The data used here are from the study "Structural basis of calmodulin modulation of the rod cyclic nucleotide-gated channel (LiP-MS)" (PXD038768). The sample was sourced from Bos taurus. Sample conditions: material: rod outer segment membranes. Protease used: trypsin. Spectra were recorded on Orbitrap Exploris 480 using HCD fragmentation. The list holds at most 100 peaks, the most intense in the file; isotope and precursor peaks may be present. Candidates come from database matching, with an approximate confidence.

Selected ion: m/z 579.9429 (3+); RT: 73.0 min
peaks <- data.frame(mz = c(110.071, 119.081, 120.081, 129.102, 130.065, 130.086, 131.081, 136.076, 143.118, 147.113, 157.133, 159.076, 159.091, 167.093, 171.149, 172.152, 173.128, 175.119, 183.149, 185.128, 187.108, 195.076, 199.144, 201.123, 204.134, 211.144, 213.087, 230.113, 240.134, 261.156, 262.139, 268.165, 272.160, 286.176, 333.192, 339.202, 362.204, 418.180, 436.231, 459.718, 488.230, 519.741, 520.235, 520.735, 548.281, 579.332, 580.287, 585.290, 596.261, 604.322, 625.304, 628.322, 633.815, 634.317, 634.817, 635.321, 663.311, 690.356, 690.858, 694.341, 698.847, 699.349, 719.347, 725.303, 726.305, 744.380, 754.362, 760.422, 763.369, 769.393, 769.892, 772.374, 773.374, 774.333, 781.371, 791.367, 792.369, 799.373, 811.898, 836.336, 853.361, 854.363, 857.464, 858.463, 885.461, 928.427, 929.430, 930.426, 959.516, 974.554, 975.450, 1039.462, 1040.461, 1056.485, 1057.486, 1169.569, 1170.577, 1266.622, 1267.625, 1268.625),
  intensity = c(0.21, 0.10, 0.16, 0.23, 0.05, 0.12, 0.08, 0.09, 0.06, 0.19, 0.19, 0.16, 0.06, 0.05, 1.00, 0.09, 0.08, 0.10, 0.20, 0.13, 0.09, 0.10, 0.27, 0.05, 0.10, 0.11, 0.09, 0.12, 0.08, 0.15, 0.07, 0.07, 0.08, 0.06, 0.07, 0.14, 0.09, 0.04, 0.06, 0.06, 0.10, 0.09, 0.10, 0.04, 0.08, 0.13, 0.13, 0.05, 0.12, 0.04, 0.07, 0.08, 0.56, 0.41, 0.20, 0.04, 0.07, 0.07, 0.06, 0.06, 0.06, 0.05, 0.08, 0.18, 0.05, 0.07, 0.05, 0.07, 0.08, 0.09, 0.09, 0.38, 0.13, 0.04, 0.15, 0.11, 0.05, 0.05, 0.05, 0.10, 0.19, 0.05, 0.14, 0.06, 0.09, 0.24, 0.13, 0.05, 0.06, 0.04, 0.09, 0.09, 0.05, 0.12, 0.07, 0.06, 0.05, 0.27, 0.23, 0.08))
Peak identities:
  175.12 y1 +R
  436.23 y3 +FN
  596.26 y4 +C[Carbamidomethyl]
  725.30 y5 +E
  853.36 y6 +Q
  791.37 y13 2+
  628.32 b5
  772.37 b7 +SG
  885.46 b8 +I
  836.34 y6-NH3
  418.18 y6-H2O 2+
  754.36 b7-H2O
  744.38 a7
  857.46 a8
  120.08 Imm-F
  159.09 Imm-W
  726.31 y5 isotope
  773.37 b7 isotope
  854.36 y6 isotope
  858.46 a8 isotope
Sequence: RLWGDSGIQEC[Carbamidomethyl]FNR
Probability: 99%
Mods: carbamidomethylation on C11; Calculated mass: 1736.8053 Da; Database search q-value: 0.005; Protein: Guanine nucleotide-binding protein G(o) subunit alpha (GNAO1, P08239); Protein positions: 130-143; Protein's organism: Bos taurus; Observed mass: 1736.807 Da